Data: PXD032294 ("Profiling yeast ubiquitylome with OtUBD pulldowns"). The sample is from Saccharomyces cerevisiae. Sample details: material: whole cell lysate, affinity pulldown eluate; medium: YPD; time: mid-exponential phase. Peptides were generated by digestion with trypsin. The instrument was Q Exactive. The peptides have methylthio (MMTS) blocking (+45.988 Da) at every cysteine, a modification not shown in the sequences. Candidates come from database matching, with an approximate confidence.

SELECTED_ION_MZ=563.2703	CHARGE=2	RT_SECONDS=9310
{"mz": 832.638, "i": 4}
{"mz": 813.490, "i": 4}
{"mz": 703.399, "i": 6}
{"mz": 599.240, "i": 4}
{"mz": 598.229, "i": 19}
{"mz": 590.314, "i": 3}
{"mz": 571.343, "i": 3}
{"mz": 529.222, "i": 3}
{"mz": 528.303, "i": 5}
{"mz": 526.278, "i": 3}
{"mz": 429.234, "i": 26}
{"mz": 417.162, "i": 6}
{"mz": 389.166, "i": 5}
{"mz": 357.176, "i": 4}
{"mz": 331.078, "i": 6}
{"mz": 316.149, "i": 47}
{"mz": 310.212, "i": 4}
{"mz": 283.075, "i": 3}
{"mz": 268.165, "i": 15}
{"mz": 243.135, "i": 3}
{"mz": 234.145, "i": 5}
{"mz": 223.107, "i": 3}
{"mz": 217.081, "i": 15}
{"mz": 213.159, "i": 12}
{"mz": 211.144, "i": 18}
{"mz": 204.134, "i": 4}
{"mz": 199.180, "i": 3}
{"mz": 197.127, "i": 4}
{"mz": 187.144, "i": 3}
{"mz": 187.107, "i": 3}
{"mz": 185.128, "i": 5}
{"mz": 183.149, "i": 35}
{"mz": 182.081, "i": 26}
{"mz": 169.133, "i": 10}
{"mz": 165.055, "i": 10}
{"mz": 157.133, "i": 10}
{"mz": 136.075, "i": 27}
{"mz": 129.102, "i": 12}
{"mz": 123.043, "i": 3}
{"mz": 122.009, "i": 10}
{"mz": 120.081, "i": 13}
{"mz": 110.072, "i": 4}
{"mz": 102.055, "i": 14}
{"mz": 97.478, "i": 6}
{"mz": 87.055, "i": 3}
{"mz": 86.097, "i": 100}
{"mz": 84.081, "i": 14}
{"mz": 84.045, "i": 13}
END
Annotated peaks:
m/z 182.081: y1 +Y
m/z 331.078: y2 +C
m/z 217.081: b2 +TD
m/z 316.149: b3 +V
m/z 429.234: b4 +L
m/z 528.303: b5 +V
m/z 169.133: int. VP-CO
m/z 183.149: int. PI-CO
m/z 197.127: int. VP
m/z 211.144: int. PI
m/z 213.159: int. VL
m/z 268.165: int. PIG
m/z 310.212: int. LVP
m/z 417.162: int. PIGC
m/z 86.097: L/I immonium
m/z 136.075: Y immonium
Proposed peptides:
#1 TDVLVPIGCY, probability 99%
Elemental formula: C50H80N10O15S2
Mass error: +1.3 ppm
Share of listed intensity explained: 63%
Organism: Saccharomyces cerevisiae
Termini: one end was not made by the enzyme
Order not fixed by the main ion series: T1-D2, P6-G8